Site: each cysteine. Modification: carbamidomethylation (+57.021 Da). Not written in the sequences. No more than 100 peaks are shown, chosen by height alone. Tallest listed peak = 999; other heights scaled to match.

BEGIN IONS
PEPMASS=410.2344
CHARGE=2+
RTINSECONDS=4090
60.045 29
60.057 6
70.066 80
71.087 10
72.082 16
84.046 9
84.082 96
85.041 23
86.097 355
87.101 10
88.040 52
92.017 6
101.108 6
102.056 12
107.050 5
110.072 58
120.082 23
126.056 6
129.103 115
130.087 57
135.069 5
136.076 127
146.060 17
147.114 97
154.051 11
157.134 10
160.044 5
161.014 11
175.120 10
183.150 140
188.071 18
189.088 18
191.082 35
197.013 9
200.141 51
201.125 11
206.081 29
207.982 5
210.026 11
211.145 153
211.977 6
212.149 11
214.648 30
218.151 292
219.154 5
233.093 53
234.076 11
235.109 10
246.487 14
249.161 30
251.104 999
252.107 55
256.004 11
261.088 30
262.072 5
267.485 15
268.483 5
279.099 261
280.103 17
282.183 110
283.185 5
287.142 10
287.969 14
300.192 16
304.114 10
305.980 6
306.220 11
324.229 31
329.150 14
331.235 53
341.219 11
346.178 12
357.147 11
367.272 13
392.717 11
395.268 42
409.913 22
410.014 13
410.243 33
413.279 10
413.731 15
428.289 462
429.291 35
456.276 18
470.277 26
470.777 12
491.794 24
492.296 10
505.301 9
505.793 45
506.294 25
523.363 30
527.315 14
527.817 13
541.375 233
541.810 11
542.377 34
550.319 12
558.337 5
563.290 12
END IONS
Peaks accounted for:
y1 +K: 147.114
y2 +A: 218.151
y3 +I: 331.235
y4 +P: 428.289
y4^2: 214.648
y5 +L: 541.375
b2 +DY: 279.099
y1-18: 129.103
y1-17: 130.087
y2-18: 200.141
y2-17: 201.125
b2-18: 261.088
a1: 88.040
a2: 251.104
LP-28 internal: 183.150
LP internal: 211.145
PIA internal: 282.183
LPI internal: 324.229
LPIA internal: 395.268
imm(P): 70.066
imm(K-17): 84.082
imm(L/I): 86.097
imm(K): 101.108
imm(Y): 136.076
imm(L/I) 13C: 87.101
LP internal 13C: 212.149
y2 13C: 219.154
a2 13C: 252.107
b2 13C: 280.103
PIA internal 13C: 283.185
y4 13C: 429.291
y5 13C: 542.377
Candidate: DYLPIAK 0.99
Modifications: none | Theoretical neutral mass: 818.4538 Da | Error: +0.5 ppm | Explained intensity: 79% | Bond coverage: 5 of 6 | Measured neutral mass: 818.454 Da

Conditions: Proteins were subjected to digestion with trypsin. Spectra from Q Exactive.